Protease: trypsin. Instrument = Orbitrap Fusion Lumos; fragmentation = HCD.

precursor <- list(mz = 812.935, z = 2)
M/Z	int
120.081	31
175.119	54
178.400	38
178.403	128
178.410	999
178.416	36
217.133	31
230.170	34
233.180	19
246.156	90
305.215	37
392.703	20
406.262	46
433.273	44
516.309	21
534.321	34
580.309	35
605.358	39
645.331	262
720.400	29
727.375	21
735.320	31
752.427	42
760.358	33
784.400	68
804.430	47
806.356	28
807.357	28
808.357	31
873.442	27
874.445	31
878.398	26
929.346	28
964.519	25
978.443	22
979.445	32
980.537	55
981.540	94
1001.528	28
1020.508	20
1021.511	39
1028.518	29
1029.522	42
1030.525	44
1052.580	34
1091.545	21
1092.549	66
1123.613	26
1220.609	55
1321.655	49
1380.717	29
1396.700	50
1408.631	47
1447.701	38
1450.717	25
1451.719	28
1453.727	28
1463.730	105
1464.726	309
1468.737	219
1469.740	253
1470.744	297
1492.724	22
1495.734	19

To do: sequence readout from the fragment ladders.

A precursor at m/z 812.935 with charge 2+ means a neutral mass of 1623.855 Da.

Reading the y ions from the C-terminus, with water plus a proton (19.018) as the start:
y1 175.119: +156.101 = R
y2 246.156: +71.037 = A
y(n) 645.331: +399.175 = a gap, left open
y(n) 760.358: +115.027 = D
y(n) 873.442: +113.084 = L/I
y(n) 1020.508: +147.066 = F
y(n) 1091.545: +71.037 = A
Mass difference, last y ion to MH+: 533.32 = a gap consistent with Q + T, after taking off the terminal +304.21

Starting from a proton (1.007), the b series reads from the N-terminus:
b1 406.262: +405.255 = T with the terminal +304.21
b2 534.321: +128.059 = Q
b3 605.358: +71.037 = A
b4 752.427: +147.069 = F
b6 980.537: +228.110 = a gap consistent with D + L/I, or E + V, or M + P

Result: (tmtpro)-TQAFLD[gap 399.175]AR, incomplete where a mass is shown. L is written for L/I.

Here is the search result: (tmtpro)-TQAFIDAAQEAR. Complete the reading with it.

399.175 Da is AAQE, whose residues add up to 399.175.
The peptide's calculated mass is 1623.854 Da.

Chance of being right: 99%
Explained peaks: imm. F at 120.081 | y1 at 175.119 | y2 at 246.156 | tag ion at 305.215 | b1 at 406.262 | b2-H2O at 516.309 | b2 at 534.321 | b3 at 605.358 | y6 at 645.331 | b4 at 752.427 | y7 at 760.358 | y8 at 873.442 | b6 at 980.537 | y9 at 1020.508 | y10 at 1091.545